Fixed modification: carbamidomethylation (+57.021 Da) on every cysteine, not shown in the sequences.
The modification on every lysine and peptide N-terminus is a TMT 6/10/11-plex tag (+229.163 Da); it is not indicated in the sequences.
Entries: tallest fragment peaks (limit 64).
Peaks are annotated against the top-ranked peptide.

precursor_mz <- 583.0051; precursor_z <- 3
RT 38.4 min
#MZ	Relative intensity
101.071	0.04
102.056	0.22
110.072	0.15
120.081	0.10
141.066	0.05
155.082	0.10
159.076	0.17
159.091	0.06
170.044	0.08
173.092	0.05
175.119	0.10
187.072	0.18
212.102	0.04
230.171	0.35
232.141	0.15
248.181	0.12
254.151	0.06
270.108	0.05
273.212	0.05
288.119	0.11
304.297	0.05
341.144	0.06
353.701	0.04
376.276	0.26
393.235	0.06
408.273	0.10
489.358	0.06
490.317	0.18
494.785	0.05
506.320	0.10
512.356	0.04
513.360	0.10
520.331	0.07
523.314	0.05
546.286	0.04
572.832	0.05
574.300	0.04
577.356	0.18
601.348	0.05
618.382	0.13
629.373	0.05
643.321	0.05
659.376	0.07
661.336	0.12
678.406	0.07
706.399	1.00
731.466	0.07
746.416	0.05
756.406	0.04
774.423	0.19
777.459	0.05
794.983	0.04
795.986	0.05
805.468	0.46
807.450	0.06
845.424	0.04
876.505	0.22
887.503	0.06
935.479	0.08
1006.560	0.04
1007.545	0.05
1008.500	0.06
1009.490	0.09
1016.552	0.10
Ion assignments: 101.071 imm(Q), 102.056 imm(E), 230.171 whole tag, 376.276 y1, 490.317 y2, 574.300 b3, 601.348 y3-NH3, 618.382 y3, 643.321 b4-H2O, 661.336 b4, 731.466 y4, 756.406 b5-H2O, 774.423 b5, 887.503 b6, 1016.552 b7
Sequence: NTESIIELQNK
Confidence in the match: 99%
Runners-up: nothing close
Theoretical neutral mass: 1745.9929 Da; Bonds covered: 8 of 10; Species: Rattus norvegicus; Neutral mass: 1745.993 Da; Order taken from the database: N1-E3

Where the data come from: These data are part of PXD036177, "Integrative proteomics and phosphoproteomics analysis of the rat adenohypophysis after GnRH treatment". Sample organism: Rattus norvegicus. Conditions of this sample: material: adenohypophysis; multiplexed conditions: negative control and GnRH (gonadorelin) treated. The proteins were cleaved with trypsin. Data were collected with HCD fragmentation on Q Exactive HF.